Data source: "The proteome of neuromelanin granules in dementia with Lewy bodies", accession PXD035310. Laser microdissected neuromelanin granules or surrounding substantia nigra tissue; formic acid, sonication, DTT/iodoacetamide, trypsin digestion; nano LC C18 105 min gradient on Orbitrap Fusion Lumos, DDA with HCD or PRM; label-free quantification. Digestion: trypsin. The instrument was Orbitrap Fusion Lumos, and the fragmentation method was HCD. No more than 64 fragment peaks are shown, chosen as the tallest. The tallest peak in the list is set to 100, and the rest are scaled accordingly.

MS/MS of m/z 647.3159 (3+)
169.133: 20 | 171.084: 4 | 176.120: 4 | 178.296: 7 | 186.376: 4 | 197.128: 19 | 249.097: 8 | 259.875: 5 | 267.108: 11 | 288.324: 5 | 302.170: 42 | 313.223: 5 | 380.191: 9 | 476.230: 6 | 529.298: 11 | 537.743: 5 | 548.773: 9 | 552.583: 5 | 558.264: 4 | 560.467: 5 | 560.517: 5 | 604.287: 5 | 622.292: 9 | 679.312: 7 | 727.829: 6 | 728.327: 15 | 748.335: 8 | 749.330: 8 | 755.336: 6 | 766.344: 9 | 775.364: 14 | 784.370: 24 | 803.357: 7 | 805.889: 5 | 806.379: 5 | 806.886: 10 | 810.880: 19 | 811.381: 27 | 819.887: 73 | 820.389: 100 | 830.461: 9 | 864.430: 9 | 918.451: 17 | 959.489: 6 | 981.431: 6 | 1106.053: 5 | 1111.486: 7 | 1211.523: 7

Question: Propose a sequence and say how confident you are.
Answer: EHLNQGSSQETDKLAPVS, 99%

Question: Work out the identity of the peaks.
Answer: 820.389 (b15^2 M+1), 819.887 (b15^2), 302.170 (y3), 811.381 (b15-NH3^2), 784.370 (b14^2), 169.133 (int PV-CO), 810.880 (b15-H2O^2), 197.128 (int PV), 775.364 (b14-H2O^2), 267.108 (b2), 830.461 (y8), 380.191 (b3), 622.292 (b5), 766.344 (b7), 249.097 (b2-H2O), 748.335 (b7-H2O), 1211.523 (b11), 679.312 (b6), 959.489 (y9), 981.431 (b9), 727.829 (b13^2), 604.287 (b5-H2O), 313.223 (int KLA)